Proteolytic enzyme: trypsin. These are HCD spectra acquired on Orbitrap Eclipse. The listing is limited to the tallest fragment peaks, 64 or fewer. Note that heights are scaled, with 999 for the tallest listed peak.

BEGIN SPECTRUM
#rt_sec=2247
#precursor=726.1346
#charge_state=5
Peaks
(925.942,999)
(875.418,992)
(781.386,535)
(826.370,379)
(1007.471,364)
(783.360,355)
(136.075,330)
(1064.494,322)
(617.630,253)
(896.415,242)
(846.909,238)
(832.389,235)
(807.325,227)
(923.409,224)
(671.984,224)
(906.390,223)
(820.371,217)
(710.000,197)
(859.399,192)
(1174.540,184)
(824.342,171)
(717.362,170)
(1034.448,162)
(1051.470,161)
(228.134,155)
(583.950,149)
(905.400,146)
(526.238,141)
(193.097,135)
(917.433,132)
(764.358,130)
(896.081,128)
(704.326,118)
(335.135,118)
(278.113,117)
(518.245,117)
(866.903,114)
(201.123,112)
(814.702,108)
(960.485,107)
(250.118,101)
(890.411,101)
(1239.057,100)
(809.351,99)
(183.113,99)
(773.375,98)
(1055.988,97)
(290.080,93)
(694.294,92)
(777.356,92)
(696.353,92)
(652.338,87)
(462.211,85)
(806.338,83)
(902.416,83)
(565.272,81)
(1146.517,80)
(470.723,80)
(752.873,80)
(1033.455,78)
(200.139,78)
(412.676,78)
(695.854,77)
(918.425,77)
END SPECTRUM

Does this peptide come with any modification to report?
Yes, this peptide has carbamidomethylation on C5.

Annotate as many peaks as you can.
136.075 -> immonium Y | 200.139 -> int. VQ-CO | 228.134 -> int. VQ | 250.118 -> int. YN-CO | 278.113 -> int. YN | 290.080 -> int. C[+57.0215]E | 335.135 -> int. GYN | 412.676 -> b6++ | 462.211 -> b7++ | 518.245 -> b4-NH3+ | 526.238 -> b8++ | 583.950 -> y17+++ | 617.630 -> y18+++ | 652.338 -> y12++ | 671.984 -> y19+++ | 695.854 -> y13++ | 696.353 -> y13++ isotope | 710.000 -> y20+++ | 717.362 -> y7+ | 752.873 -> y14++ | 764.358 -> y21+++ | 781.386 -> y15++ | 783.360 -> y22+++ | 806.338 -> b6-H2O+ | 824.342 -> b6+ | 826.370 -> y23+++ | 832.389 -> y8+ | 846.909 -> y16++ | 859.399 -> y24+++ | 866.903 -> y17-NH3++ | 875.418 -> y17++ | 905.400 -> b7-H2O+ | 906.390 -> b7-NH3+ | 917.433 -> y18-NH3++ | 923.409 -> b7+ | 925.942 -> y18++ | 960.485 -> y9+ | 1007.471 -> y19++ | 1034.448 -> b8-NH3+ | 1051.470 -> b8+ | 1055.988 -> y20-NH3++ | 1064.494 -> y20++ | 1174.540 -> y22++ | 1239.057 -> y23++

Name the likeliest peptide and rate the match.
QKFMC[+57.0215]EVQVEGYNYTGMGNSTNKKDAQSNAAR [99%]

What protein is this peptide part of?
ATP-dependent RNA helicase A (DHX9, Q08211), residues 32 to 63.